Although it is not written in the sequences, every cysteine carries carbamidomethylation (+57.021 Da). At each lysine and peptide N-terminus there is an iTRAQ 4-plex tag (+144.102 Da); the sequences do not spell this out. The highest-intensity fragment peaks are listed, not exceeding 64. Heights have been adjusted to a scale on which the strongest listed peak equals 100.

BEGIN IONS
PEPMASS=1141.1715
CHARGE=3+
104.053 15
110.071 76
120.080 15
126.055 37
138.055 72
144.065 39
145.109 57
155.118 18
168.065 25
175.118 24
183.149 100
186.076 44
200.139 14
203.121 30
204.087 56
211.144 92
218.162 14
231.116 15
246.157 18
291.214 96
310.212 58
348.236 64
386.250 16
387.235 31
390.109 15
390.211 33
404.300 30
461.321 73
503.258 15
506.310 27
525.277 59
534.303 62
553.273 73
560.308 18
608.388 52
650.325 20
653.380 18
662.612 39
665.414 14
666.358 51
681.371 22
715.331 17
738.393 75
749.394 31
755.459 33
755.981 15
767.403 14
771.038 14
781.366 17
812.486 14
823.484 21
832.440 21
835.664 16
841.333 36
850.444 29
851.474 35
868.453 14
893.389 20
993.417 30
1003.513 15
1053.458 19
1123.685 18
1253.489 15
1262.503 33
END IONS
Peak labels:
560.308  y5
246.157  b1
390.211  b3
553.273  b4
666.358  b5
767.403  b6
868.453  b7
503.258  b8++
715.331  b11++
993.417  b16++
749.394  b6-H2O
850.444  b7-H2O
218.162  a1
525.277  a4
310.212  PIV internal
390.109  CND internal
104.053  imm. M
110.071  imm. H
120.080  imm. F
145.109  whole tag
Proposed peptide: TSGYLTTHTYCCSHGDFCNDINLPIVMT
Certainty: highly likely, 90%
Runners-up: none
Elemental formula: C143[13C]3H221N38[15N]O48S4; Calculated monoisotopic mass: 3420.5005 Da; Precursor error: -2.3 ppm; Backbone bonds with an ion: 10 of 27; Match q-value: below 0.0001; Order not shown by the fragments: S2-G3, T9-C11, C12-D16, F17-L23, P24-T28

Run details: This one is from Mus musculus. Sample conditions: material: sperm; itraq mix: Cmtm4 knockout and wild type. Proteins were digested with trypsin. The instrument in this experiment was Q Exactive.